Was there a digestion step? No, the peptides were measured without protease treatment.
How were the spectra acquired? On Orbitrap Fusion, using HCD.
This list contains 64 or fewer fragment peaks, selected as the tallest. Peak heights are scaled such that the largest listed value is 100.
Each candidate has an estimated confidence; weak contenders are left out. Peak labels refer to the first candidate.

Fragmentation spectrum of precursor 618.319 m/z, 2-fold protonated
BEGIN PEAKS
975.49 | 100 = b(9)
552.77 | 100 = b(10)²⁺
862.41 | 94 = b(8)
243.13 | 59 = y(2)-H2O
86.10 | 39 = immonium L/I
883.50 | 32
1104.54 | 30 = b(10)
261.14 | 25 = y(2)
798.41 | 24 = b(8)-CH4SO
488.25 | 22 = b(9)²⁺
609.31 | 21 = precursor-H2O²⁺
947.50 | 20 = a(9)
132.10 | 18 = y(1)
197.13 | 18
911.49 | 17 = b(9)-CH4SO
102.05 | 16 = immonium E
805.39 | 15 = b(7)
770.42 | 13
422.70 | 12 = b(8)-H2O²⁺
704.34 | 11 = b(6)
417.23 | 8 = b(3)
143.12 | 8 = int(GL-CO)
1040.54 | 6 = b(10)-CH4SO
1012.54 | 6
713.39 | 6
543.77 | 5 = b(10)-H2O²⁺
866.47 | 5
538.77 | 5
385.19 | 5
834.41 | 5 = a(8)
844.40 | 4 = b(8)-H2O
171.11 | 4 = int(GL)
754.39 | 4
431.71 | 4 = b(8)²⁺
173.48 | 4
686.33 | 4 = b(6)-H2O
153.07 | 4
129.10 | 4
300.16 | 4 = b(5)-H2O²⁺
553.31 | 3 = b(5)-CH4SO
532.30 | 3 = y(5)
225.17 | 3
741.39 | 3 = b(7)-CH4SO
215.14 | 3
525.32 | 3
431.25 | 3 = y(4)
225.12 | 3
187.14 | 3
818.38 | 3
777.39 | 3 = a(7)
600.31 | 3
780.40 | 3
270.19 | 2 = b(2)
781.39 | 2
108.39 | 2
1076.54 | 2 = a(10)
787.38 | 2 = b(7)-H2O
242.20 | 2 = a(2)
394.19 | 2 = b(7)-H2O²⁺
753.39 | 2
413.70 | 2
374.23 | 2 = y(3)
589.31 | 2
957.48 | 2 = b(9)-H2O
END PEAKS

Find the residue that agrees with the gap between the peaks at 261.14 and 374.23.
Between the peaks lies a gap of 113.09, matching leucine or isoleucine (L/I), for which the residue mass is 113.08.

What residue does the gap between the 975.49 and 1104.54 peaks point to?
The interval measures 129.05 and matches glutamate (E), residue mass 129.04.

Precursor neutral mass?
M = (m/z − 1.00728) × 2 = 1234.623 Da.

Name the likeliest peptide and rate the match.
RLM(+15.99)AESTGLEL
Posterior probability: 0.99